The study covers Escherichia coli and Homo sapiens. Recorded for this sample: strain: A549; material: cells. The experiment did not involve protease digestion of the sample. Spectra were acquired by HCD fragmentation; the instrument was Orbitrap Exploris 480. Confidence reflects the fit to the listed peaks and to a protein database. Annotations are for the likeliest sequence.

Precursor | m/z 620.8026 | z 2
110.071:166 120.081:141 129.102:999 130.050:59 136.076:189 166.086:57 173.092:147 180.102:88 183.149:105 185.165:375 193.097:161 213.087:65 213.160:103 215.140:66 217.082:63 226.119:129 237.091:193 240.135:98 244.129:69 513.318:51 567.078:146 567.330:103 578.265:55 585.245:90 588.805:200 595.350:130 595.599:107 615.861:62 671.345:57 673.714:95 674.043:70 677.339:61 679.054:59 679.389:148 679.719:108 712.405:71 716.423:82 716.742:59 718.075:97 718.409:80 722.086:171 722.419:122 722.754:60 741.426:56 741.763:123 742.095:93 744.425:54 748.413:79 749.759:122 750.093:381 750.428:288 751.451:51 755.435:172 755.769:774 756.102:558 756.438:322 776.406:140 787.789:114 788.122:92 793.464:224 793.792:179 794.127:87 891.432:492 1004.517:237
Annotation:
  237.091 y2
  578.265 b5
  677.339 b6
  776.406 b7
  891.432 b8
  1004.517 b9
  173.092 y2-CH4SO
  193.097 a2
  748.413 a7
  588.805 p-CH4SO^2
  136.076 immonium Y
Best hit: GYSNRVVDLM(+15.99)A, 0.90
PTMs: oxidation on M10
Molecular formula: C52H85N15O18S
Mass error: -0.9 ppm
Intensity explained: 19%
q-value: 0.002
Taxon: Homo sapiens